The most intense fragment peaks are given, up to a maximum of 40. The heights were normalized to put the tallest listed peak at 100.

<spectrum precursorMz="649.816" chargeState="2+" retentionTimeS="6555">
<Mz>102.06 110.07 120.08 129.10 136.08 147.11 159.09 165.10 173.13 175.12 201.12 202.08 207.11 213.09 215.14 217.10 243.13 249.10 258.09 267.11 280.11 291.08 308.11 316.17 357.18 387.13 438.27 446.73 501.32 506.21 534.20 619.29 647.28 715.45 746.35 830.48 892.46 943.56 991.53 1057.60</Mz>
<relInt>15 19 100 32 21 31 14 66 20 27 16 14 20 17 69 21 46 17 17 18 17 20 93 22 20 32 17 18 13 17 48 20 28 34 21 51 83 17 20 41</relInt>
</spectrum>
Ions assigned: 102.06: immonium E; 120.08: immonium F; 129.10: y1-H2O; 147.11: y1; 280.11: a2; 308.11: b2; 387.13: int. PC(+57.02)E; 446.73: y7++; 534.20: int. PC(+57.02)EF; 647.28: int. PC(+57.02)EFI; 746.35: int. PC(+57.02)EFIV; 892.46: y7; 991.53: y8
Likeliest peptide: FC(+57.02)VPC(+57.02)EFIVK 65%; another sequence or form 35%
Observed mass: 1297.617 Da

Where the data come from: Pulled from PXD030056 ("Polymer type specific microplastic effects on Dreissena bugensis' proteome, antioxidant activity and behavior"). Sample source (organism): Dreissena rostriformis bugensis. Conditions of this sample: material: digestive gland. Digestion: trypsin. Instrument: Q Exactive HF-X.